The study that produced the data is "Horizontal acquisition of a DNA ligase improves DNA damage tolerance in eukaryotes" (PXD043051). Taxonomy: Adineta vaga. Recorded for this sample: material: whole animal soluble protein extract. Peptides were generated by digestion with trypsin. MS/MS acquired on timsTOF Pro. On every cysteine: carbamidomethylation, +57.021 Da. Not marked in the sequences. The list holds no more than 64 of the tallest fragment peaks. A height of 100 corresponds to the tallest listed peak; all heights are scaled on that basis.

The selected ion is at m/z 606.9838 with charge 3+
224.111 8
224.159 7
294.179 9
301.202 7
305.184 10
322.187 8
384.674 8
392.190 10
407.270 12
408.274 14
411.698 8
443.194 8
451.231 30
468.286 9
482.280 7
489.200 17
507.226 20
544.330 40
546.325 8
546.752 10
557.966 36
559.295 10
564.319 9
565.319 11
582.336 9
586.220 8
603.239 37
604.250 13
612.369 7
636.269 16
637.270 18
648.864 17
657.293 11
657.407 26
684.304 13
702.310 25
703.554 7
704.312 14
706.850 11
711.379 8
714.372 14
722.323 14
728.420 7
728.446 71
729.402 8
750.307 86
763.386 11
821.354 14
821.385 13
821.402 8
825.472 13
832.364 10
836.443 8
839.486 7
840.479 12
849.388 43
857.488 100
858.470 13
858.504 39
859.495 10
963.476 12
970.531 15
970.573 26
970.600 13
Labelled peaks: 294.179 [y2] | 322.187 [internal AIH] | 392.190 [b3] | 407.270 [y3] | 451.231 [internal EAIH] | 489.200 [internal PFDE] | 507.226 [b4] | 544.330 [y4] | 557.966 [y14+++] | 603.239 [internal PFDEN] | 636.269 [b5] | 657.407 [y5] | 702.310 [internal PFDENV] | 706.850 [b12++] | 714.372 [y12++] | 728.446 [y6] | 750.307 [b6] | 763.386 [b13++] | 821.385 [a7] | 832.364 [b7-NH3] | 836.443 [y14++] | 839.486 [y7-H2O] | 849.388 [b7] | 857.488 [y7] | 970.573 [y8]
Sequence: FPFDENVIEAIHLFK
Certainty: uncertain
Lower-ranked matches: FPFDENVLEALHLFK [uncertain]
The sequence fits with Ile and with Leu.
Precursor neutral mass: 1817.930 Da